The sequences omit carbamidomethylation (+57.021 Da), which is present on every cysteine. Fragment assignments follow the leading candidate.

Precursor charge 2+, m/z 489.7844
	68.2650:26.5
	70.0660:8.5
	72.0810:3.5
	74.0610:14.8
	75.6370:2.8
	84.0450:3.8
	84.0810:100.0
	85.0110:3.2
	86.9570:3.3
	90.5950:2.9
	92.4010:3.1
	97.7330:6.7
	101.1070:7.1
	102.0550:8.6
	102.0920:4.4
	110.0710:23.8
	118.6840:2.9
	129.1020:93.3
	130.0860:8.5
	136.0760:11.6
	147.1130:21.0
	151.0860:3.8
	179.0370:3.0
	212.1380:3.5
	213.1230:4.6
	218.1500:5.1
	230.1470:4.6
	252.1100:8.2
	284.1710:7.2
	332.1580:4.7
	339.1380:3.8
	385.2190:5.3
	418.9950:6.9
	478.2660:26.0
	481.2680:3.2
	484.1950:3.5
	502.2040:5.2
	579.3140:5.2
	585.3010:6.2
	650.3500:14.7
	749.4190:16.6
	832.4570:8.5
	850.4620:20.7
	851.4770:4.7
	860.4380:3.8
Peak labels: 147.11 (y1+ +K), 218.15 (y2+ +A), 478.27 (y4+ +PY), 579.31 (y5+ +T), 650.35 (y6+ +A), 749.42 (y7+ +V), 850.46 (y8+ +T), 230.15 (b2+ +KT), 832.46 (b8+), 129.10 (y1-H2O+), 130.09 (y1-NH3+), 212.14 (b2-H2O+), 213.12 (b2-NH3+), 101.11 (a1+), 481.27 (precursor-NH3++), 332.16 (internal PYA), 70.07 (Imm-P), 72.08 (Imm-V), 74.06 (Imm-T), 84.08 (Imm-K-NH3), 136.08 (Imm-Y)
Top candidate: KTVATPYAK
ID confidence: 99%
Mods: none | Monoisotopic mass: 977.5546 Da | Explained intensity: 72% | Backbone bonds with an ion: 7 of 8 | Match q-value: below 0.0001 | Precursor neutral mass: 977.554 Da | Residues whose order the peaks leave open: P6-Y7

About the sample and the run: Organism(s): Arabidopsis thaliana. enzyme=trypsin.